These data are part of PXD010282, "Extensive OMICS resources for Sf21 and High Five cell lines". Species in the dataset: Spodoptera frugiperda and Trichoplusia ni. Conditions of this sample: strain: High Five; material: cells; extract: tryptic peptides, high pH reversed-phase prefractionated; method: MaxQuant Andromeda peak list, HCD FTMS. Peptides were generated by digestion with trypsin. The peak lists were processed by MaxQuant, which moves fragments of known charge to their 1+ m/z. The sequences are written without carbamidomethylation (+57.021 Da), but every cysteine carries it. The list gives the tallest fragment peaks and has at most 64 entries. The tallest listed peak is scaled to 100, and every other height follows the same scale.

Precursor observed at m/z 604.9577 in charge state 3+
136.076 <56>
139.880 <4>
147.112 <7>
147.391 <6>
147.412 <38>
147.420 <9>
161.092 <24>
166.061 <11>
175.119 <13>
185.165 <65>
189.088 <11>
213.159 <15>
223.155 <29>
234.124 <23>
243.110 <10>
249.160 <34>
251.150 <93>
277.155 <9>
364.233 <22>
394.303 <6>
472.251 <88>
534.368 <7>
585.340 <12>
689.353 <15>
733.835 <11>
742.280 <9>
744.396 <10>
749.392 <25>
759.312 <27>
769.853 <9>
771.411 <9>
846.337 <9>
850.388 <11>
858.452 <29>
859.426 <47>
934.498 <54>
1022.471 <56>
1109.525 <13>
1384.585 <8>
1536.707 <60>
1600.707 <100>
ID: IVAM(ox)EEEHSWIPAER
Est. probability: 0.99
PTMs: oxidation on M4; Precursor mass error: +0.0 ppm; Bond coverage: 7 of 14; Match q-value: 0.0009; Residues whose order the peaks leave open: A3-H8, P12-E14
Matched peaks:
* 1600.71 = y(13)
* 472.25 = y(4)
* 185.17 = a(2)
* 1536.71 = y(13)-CH4SO
* 858.45 = y(7)
* 213.16 = b(2)
* 175.12 = y(1)
* 585.34 = y(5)
* 850.39 = y(14)++
* 771.41 = y(6)